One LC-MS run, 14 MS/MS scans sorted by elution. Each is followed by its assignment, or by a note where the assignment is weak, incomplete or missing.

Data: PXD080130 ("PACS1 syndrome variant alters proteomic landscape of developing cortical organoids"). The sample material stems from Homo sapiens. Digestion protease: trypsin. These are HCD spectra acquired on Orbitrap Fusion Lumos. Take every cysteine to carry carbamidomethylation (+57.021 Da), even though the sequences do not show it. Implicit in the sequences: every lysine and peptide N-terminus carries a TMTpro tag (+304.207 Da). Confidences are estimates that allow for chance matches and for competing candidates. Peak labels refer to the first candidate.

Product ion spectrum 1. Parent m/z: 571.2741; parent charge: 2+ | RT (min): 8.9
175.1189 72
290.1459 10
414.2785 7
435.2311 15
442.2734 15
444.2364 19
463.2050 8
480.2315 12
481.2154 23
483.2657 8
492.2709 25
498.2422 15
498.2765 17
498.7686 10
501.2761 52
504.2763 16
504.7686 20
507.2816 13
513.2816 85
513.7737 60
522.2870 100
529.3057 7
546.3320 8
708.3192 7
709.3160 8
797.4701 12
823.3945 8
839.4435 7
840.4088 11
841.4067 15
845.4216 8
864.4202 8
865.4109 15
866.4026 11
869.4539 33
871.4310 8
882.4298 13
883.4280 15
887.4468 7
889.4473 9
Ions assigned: none
Best candidate: unidentified

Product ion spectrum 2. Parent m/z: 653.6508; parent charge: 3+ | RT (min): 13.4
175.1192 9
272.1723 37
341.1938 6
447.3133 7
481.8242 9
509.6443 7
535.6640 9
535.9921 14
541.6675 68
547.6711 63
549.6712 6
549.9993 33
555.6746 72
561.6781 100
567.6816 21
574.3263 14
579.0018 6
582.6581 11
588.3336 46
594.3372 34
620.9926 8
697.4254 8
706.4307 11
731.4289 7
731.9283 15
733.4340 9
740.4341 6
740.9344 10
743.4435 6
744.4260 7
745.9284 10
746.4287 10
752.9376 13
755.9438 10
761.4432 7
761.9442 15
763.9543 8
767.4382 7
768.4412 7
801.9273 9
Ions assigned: none
Best candidate: unidentified

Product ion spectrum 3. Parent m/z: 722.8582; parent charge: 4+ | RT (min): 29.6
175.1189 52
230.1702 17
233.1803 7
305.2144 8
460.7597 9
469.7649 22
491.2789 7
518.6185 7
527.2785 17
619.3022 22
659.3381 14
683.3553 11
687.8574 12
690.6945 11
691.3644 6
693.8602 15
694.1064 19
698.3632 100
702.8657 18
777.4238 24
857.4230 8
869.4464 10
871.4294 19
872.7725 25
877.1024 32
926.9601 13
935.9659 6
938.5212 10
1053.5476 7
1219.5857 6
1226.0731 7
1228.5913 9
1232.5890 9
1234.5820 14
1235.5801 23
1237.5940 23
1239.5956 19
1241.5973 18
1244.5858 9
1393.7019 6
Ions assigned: none
Best candidate: unidentified

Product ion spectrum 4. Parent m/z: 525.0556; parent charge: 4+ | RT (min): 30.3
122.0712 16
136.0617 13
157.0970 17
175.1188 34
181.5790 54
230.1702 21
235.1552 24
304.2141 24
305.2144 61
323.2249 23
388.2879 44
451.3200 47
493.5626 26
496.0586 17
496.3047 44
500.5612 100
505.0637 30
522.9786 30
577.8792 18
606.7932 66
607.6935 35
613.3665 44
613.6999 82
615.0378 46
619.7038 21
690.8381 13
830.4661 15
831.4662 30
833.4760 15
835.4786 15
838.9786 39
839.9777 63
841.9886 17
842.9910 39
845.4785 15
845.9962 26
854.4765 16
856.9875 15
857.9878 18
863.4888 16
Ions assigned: none
Best candidate: no peptide assigned

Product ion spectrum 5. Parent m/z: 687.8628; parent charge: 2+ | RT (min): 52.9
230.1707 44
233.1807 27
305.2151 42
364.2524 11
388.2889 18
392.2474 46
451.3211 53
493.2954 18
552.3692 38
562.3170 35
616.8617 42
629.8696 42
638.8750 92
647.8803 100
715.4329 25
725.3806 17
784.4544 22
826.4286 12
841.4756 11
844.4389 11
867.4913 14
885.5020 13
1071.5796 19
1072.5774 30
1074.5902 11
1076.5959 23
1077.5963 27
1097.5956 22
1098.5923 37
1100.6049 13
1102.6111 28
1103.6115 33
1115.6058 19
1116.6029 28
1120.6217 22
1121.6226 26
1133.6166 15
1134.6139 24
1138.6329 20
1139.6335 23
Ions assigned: none
Best candidate: unidentified

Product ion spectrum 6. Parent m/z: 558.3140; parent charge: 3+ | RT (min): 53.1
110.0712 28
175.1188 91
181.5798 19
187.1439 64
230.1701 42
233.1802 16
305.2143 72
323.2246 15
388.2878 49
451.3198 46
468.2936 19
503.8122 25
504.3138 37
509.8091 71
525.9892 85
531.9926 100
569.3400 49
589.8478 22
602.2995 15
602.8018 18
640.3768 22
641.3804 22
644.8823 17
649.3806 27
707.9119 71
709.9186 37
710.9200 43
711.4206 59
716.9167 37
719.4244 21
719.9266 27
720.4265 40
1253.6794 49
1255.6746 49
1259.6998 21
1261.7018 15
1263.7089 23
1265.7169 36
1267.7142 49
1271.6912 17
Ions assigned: 175.12 y1 | 569.34 y5 | 640.38 y6 | 468.29 b3-H3PO4^2 | 503.81 b4-H3PO4^2 | 305.21 cleaved tag
Best candidate: KES[+79.9663]APPSLR - 0.80; else something unlisted - 0.20

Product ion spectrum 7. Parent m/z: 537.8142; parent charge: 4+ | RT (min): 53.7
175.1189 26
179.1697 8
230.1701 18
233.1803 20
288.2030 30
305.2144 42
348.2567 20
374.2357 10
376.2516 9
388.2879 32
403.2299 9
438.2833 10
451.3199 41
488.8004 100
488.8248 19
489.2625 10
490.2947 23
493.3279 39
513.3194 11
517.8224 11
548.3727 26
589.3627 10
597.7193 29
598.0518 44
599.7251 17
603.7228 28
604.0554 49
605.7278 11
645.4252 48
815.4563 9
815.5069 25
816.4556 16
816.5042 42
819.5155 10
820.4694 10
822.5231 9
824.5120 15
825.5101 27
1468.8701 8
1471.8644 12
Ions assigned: none
Best candidate: unknown

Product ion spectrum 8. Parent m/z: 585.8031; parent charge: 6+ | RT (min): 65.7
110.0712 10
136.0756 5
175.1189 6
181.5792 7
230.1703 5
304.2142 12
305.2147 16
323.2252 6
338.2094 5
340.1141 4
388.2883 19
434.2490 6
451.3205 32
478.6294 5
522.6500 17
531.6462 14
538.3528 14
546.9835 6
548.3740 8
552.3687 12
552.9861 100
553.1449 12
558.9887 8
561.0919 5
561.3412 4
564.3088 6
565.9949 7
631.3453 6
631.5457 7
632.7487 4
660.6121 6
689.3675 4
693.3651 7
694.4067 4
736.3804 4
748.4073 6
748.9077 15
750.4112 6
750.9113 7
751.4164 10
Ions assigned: none
Best candidate: unknown

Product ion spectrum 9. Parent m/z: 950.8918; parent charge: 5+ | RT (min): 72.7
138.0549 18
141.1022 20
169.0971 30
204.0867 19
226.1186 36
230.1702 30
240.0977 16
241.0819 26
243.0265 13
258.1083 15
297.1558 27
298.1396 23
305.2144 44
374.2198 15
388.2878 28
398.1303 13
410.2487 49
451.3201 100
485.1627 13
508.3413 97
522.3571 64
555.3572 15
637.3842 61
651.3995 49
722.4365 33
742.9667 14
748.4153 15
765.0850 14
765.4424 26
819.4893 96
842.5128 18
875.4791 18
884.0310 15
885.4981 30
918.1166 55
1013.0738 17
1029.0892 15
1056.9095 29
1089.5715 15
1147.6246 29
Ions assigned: none
Best candidate: unassigned

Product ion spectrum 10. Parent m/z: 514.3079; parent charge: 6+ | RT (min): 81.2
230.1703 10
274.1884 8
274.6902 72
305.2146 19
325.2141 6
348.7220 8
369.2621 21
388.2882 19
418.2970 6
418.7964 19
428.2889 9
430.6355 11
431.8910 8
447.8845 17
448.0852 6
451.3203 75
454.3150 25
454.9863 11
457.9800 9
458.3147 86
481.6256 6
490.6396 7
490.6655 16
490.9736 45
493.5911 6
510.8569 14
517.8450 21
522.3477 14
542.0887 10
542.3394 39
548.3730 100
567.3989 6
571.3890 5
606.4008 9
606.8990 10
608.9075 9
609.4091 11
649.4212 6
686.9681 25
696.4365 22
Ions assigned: none
Best candidate: unassigned

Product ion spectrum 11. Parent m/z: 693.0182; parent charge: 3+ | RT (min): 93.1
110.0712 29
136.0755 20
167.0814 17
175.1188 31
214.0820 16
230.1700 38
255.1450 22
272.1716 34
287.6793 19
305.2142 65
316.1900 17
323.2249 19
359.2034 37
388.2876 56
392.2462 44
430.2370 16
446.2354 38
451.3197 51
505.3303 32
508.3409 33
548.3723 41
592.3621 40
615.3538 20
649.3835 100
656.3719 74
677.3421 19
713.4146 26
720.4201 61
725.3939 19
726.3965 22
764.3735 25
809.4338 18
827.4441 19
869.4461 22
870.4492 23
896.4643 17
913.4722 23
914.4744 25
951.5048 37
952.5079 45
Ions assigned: 175.12 y1 | 272.17 y2 | 359.20 y3 | 446.24 y4 | 392.25 b1 | 255.15 y2-NH3 | 305.21 cleaved tag
Best candidate: SAALT[+79.9663]WLIPT[+79.9663]LSSPR - 0.40; else something unlisted - 0.60

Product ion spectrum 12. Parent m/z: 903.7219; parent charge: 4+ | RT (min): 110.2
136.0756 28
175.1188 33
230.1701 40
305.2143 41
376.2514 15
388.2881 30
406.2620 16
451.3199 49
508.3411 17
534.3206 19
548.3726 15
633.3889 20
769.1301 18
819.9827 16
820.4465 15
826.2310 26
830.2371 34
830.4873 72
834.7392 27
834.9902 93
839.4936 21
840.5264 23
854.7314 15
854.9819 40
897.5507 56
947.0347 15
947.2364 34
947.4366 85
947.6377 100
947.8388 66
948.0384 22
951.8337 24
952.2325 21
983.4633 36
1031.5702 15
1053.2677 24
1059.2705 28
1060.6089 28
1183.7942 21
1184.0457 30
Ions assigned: none
Best candidate: unidentified

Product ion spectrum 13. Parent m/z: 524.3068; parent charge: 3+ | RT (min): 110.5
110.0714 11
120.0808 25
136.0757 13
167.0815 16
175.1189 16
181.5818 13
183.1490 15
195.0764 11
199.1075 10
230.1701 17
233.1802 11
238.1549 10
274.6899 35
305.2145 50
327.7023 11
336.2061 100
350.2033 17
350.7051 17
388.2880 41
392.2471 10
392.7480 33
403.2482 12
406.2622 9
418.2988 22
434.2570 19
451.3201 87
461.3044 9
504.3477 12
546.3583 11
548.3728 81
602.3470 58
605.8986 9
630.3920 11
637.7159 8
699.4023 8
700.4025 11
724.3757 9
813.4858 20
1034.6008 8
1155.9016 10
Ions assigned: none
Best candidate: not identified

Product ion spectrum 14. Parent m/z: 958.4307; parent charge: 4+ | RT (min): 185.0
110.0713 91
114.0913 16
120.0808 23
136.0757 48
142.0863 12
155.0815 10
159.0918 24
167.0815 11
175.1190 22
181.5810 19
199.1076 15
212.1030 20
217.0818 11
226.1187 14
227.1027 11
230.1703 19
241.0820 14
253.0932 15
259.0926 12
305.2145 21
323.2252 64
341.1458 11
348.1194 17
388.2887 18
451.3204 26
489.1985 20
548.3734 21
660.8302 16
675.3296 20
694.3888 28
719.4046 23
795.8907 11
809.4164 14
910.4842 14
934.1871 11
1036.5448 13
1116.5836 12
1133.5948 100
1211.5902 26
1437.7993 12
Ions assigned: none
Best candidate: unassigned